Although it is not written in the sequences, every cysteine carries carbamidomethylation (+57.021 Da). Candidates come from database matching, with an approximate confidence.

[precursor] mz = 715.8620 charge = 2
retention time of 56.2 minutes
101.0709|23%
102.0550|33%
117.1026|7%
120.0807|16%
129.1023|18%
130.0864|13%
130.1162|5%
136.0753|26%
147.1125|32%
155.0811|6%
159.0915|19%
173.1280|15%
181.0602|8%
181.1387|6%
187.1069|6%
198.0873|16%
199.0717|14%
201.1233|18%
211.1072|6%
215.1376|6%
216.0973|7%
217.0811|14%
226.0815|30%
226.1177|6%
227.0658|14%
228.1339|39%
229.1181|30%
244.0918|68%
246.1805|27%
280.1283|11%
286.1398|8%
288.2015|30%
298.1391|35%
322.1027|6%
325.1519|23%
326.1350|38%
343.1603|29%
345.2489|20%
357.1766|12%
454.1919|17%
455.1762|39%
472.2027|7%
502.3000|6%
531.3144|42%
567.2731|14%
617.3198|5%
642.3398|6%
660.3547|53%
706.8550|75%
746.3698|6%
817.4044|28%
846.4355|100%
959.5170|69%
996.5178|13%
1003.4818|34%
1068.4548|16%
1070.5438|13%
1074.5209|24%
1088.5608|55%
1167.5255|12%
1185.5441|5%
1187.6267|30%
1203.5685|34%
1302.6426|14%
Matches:
1) QDVELWEGEVVK (99%)
PTMs: none
Chemical formula: C64H99N15O22
Monoisotopic mass: 1429.7089 Da
Precursor mass error: +0.4 ppm
Matched intensity: 70%
Neutral mass: 1429.709 Da
Order not fixed by the main ion series: G8-E9
Annotation:
m/z 101.0709: a(1)
m/z 102.0550: immonium E
m/z 129.1023: y(1)-H2O
m/z 130.0864: y(1)-NH3
m/z 147.1125: y(1)
m/z 159.0915: immonium W
m/z 201.1233: int(VE-CO)
m/z 211.1072: int(VE-H2O)
m/z 216.0973: a(2)
m/z 226.0815: b(2)-H2O
m/z 227.0658: b(2)-NH3
m/z 229.1181: int(VE)
m/z 244.0918: b(2)
m/z 246.1805: y(2)
m/z 286.1398: int(GEV)
m/z 325.1519: b(3)-H2O
m/z 326.1350: b(3)-NH3
m/z 343.1603: b(3)
m/z 345.2489: y(3)
m/z 454.1919: b(4)-H2O
m/z 455.1762: b(4)-NH3
m/z 472.2027: b(4)
m/z 531.3144: y(5)
m/z 567.2731: b(5)-H2O
m/z 642.3398: y(6)-H2O
m/z 660.3547: y(6)
m/z 706.8550: prec-H2O 2+
m/z 846.4355: y(7)
m/z 959.5170: y(8)
m/z 1068.4548: b(9)-H2O
m/z 1070.5438: y(9)-H2O
m/z 1088.5608: y(9)
m/z 1167.5255: b(10)-H2O
m/z 1185.5441: b(10)
m/z 1187.6267: y(10)
m/z 1302.6426: y(11)

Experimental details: This sample is of Homo sapiens origin. The sample: strain: HCA2-hTert; material: primary fibroblasts; genotype: wild type; treatment: heavy SILAC labeling (13C6 Arg, 13C6 Lys); time: 4 days of labeling; medium: SILAC MEM with 15% dialyzed FBS; setting: confluent quiescent culture; fraction: 2. Tandem mass spectra were obtained by HCD.